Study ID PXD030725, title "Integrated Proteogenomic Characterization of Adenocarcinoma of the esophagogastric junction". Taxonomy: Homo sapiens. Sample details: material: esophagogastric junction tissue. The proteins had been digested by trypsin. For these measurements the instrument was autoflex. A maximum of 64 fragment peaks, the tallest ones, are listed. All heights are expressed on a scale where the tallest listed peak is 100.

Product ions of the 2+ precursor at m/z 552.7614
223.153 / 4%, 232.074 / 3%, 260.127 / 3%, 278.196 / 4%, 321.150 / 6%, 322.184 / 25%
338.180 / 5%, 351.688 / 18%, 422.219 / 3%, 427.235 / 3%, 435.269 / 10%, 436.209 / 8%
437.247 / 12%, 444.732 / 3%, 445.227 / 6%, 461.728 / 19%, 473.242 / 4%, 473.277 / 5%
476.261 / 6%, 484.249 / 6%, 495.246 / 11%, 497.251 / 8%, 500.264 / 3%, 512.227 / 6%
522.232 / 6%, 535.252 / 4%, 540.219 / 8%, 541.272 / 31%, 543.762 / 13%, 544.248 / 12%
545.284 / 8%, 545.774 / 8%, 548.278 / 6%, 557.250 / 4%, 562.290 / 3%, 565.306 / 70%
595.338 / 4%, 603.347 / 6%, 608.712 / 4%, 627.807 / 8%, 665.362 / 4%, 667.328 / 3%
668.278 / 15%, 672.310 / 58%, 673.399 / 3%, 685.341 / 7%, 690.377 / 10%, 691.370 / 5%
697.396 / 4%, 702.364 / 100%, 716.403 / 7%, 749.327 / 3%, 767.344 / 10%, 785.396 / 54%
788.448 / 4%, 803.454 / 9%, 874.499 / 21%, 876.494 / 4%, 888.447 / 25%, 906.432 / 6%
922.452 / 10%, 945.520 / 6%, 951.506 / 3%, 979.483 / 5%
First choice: DTWHQVYR
Confidence: 0.99
Formula: C50H69N15O14
Monoisotopic mass: 1103.5148 Da
Source protein: Dynamin-like GTPase OPA1, mitochondrial (OPA1, O60313)
Location: 835-842
Species: Homo sapiens
Neutral mass: 1103.508 Da
Annotation:
* 338.180 = y2
* 437.247 = y3
* 565.306 = y4
* 702.364 = y5
* 351.688 = y5(2+)
* 888.447 = y6
* 444.732 = y6(2+)
* 495.246 = y7(2+)
* 540.219 = b4
* 668.278 = b5
* 767.344 = b6
* 321.150 = y2-NH3
* 548.278 = y4-NH3
* 685.341 = y5-NH3
* 436.209 = y6-NH3(2+)
* 749.327 = b6-H2O
* 512.227 = a4
* 543.762 = precursor-H2O(2+)
* 544.248 = precursor-NH3(2+)
Probably mixed in: AC(cam)ALSQINTK [z=2] - b2 232.074, y5 603.347, y6 690.377, y7 803.454, y8 874.499